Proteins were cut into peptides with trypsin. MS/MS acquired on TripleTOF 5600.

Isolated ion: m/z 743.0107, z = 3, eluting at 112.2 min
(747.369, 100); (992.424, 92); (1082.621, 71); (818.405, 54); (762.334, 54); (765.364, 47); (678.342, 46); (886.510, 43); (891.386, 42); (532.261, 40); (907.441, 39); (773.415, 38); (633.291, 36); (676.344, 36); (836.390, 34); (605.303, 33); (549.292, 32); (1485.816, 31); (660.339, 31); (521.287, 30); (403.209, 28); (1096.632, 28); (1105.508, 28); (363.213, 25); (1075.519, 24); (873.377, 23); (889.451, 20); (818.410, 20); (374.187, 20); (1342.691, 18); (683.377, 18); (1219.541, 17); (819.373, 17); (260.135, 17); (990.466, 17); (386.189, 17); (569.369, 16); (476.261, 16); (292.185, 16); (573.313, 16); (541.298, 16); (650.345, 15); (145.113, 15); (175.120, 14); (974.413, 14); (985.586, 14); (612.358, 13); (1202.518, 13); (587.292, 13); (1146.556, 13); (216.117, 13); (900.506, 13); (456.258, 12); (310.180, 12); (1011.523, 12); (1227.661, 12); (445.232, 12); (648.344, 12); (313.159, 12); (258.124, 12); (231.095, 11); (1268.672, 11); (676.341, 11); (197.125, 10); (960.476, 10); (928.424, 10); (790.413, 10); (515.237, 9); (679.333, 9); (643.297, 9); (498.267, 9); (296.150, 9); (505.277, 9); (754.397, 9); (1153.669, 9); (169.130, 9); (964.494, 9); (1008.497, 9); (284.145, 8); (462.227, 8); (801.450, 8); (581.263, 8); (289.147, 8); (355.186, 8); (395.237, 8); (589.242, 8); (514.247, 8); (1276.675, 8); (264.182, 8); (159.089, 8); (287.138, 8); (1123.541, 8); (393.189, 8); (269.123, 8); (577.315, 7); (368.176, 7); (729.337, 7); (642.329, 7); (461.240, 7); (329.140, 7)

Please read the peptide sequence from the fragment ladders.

Neutral precursor mass: 2226.010 Da, from m/z 743.0107 at charge 3+.

y ions, from the C-terminus, starting at water plus a proton (19.018):
y1 175.120: +156.102 = R
y? 403.209: +228.089 = tentatively M + P, or N + N, order unknown
y? 633.291: +230.082 = tentatively E + T, order unknown
y? 762.334: +129.043 = E
y? 891.386: +129.052 = E
y? 992.424: +101.038 = T
y? 1105.508: +113.084 = L/I
y? 1219.541: +114.033 = N
Remaining mass between the last y ion and MH+: 1007.48 = an open gap

Series: b; read from: N-terminus; start: a proton (1.007):
b2 363.213: +362.206 = tentatively A + F, after taking off the terminal +144.10, order unknown
b3 549.292: +186.079 = W
b4 678.342: +129.050 = E
b5 765.364: +87.022 = S
b6 836.390: +71.026 = A
b7 907.441: +71.051 = A
b8 1008.497: +101.056 = T

Sequence with mass gaps: (362.206 Da)WESAATNLTEE(230.082 Da)(228.089 Da)R. Each L may be isoleucine.

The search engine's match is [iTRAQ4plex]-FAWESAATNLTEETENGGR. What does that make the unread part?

- [iTRAQ4plex]-FA: calculated 362.208, observed 362.206
- TE: calculated 230.090, observed 230.082
- NGG: calculated 228.086, observed 228.089
The peptide's calculated mass is 2226.031 Da.

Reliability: 99%
Fragment assignments: 159.089 immonium W, 175.120 y1, 231.095 internal TE, 258.124 internal AW, 264.182 a1, 363.213 b2, 403.209 y4, 549.292 b3, 633.291 y6, 660.339 b4-H2O, 678.342 b4, 747.369 b5-H2O, 762.334 y7, 765.364 b5, 818.405 b6-H2O, 836.390 b6, 873.377 y8-H2O, 891.386 y8, 907.441 b7, 974.413 y9-H2O, 990.466 b8-H2O, 992.424 y9, 1008.497 b8, 1105.508 y10, 1202.518 y11-NH3, 1219.541 y11